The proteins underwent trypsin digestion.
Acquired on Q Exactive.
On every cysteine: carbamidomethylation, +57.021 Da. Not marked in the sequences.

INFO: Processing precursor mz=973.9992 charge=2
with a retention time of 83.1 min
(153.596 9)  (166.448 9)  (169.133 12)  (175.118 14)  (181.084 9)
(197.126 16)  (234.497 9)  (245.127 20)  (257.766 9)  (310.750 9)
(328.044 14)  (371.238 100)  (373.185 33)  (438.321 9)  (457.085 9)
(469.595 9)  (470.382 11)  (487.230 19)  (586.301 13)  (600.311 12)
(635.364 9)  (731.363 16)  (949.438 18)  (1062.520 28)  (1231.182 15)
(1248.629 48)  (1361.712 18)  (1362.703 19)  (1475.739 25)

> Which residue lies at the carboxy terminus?
R (arginine).

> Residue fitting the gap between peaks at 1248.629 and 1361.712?
Gap of 113.083 observed, consistent with residue mass 113.084 for leucine or isoleucine (L/I).

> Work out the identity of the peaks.
175.118 (y1+), 371.238 (y3+), 731.363 (y7+), 949.438 (y9+), 1062.520 (y10+), 1248.629 (y12+), 1361.712 (y13+), 1475.739 (y14+), 197.126 (b2+), 586.301 (b5+), 169.133 (a2+), 245.127 (internal PF), 373.185 (internal PFQ), 487.230 (internal PFQN), 600.311 (internal PFQNI)

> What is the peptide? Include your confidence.
VPFQNISVLSMGTSDPVR, 0.99

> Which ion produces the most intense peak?
The peak at m/z 371.238 belongs to y3+, i.e. the last 3 residues (PVR), charge 1+.

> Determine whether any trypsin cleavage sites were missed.
There are none.

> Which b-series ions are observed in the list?
b2 and b5.